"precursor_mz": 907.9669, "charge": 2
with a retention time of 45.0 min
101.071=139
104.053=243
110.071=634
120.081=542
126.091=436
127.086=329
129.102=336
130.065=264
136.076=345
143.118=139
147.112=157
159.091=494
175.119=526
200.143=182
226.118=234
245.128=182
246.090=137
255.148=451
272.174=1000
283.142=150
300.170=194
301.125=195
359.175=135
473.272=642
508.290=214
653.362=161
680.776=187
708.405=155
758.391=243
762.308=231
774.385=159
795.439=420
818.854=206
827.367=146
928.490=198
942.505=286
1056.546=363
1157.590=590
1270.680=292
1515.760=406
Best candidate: WLGGMLTNFSTVYK[Acetyl]R
Reliability: almost certain
PTMs: acetylation on K14; Calculated monoisotopic mass: 1813.9185 Da; Intensity explained: 58%; Bond coverage: 9 of 14; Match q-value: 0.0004; Source protein: Small ribosomal subunit protein uS2 (rpsB, O31212); Location: 96-110; Neutral mass: 1813.919 Da
What each peak is:
101.071=139 unknown
104.053=243 imm. M
110.071=634 unknown
120.081=542 imm. F
126.091=436 imm. K(ac)-NH3
127.086=329 unknown
129.102=336 unknown
130.065=264 unknown
136.076=345 imm. Y
143.118=139 imm. K(ac)
147.112=157 unknown
159.091=494 imm. W
175.119=526 y1
200.143=182 unknown
226.118=234 unknown
245.128=182 unknown
246.090=137 GGM internal
255.148=451 unknown
272.174=1000 a2
283.142=150 unknown
300.170=194 b2
301.125=195 unknown
359.175=135 LGGM internal
473.272=642 unknown
508.290=214 y3
653.362=161 unknown
680.776=187 unknown
708.405=155 y5
758.391=243 y13++
762.308=231 unknown
774.385=159 unknown
795.439=420 y6
818.854=206 unknown
827.367=146 unknown
928.490=198 unknown
942.505=286 y7
1056.546=363 y8
1157.590=590 y9
1270.680=292 y10
1515.760=406 y13

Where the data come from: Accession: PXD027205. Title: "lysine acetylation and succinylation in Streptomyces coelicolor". The sample was taken from Streptomyces coelicolor. Experimental condition: strain: M145; material: mycelium cells; medium: TSB with 50 mM glucose; time: log phase, 2 days. The peptides result from digestion with trypsin. Acquisition details: instrument Q Exactive HF-X, fragmentation HCD.